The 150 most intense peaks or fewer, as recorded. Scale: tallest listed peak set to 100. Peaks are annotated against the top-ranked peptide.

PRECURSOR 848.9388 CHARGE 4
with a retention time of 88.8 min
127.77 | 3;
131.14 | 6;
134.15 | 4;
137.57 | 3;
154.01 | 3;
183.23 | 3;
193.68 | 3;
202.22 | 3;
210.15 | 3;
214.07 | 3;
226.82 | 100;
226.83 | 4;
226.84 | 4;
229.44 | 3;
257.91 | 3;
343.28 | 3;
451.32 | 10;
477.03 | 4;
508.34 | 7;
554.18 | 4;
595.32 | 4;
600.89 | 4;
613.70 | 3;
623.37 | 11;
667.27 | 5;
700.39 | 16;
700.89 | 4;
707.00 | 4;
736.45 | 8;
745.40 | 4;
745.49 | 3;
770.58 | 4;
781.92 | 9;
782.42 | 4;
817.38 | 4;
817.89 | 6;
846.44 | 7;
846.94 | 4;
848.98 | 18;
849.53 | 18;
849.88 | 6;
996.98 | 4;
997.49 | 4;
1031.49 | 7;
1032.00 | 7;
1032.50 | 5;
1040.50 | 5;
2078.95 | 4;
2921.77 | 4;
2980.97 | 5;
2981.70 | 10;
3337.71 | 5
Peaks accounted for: 451.32 -> y1 +K[+304.2071], 508.34 -> y2 +G, 623.37 -> y3 +D, 736.45 -> y4 +L, 595.32 -> b9^2, 700.39 -> b11^2 +PI, 781.92 -> b12^2 +Y, 846.44 -> b13^2 +E, 996.98 -> b16^2 +GED, 1040.50 -> b17^2 +S, 1031.49 -> b17-18^2, 131.14 -> reporter ion, 134.15 -> reporter ion, 700.89 -> b11^2 iso1, 782.42 -> b12^2 iso1, 846.94 -> b13^2 iso1, 997.49 -> b16^2 iso1, 1032.00 -> b17-18^2 iso1, 1032.50 -> b17-18^2 iso2
Candidates, best first:
1) [+304.2071]-VMRGEGAPSPIYEGEDSVIAYMLDGK[+304.2071] (fairly confident)
Modified residues: a TMTpro tag on the N-terminus and a TMTpro tag on K26
Chemical formula: C137[13C]14H240N32[15N]4O47S2
Precursor mass error: -0.8 ppm
Cleavages seen: 10 of 25
From protein: 2-methylcitrate dehydratase (Bd2500, Q6MKA6)
Precursor neutral mass: 3391.726 Da

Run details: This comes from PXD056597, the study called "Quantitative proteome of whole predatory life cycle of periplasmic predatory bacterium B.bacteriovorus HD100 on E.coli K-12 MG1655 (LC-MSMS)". The sample derives from Bdellovibrio bacteriovorus HD100. Conditions of this sample: strain: HD100 and K-12 MG1655; material: cell pellet; genotype: wild type; medium: Ca/HEPES buffer. Digestion enzyme: trypsin. Analysis was carried out on Orbitrap Fusion Lumos.